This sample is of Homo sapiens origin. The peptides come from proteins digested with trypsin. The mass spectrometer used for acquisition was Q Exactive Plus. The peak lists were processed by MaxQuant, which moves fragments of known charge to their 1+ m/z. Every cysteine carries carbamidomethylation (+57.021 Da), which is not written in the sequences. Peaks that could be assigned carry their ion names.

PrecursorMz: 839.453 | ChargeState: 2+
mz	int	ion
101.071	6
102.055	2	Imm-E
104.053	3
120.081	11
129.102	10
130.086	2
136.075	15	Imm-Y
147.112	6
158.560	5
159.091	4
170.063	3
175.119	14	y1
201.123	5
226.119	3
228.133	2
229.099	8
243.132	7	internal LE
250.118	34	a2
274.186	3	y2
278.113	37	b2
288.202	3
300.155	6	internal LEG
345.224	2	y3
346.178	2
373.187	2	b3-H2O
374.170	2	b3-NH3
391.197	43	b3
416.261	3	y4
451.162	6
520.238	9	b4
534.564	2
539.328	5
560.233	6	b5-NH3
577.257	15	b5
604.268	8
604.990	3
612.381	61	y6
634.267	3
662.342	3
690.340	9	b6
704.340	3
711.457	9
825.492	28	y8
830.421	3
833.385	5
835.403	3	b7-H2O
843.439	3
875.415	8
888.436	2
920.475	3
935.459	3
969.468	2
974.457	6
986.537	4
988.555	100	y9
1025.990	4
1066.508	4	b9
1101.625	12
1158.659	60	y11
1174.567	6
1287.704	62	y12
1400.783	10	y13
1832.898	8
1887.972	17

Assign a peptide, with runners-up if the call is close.
NYLEGIYNVPVAAVR
Confidence: very strong

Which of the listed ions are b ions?
b2, b3, b4, b5, b6 and b9.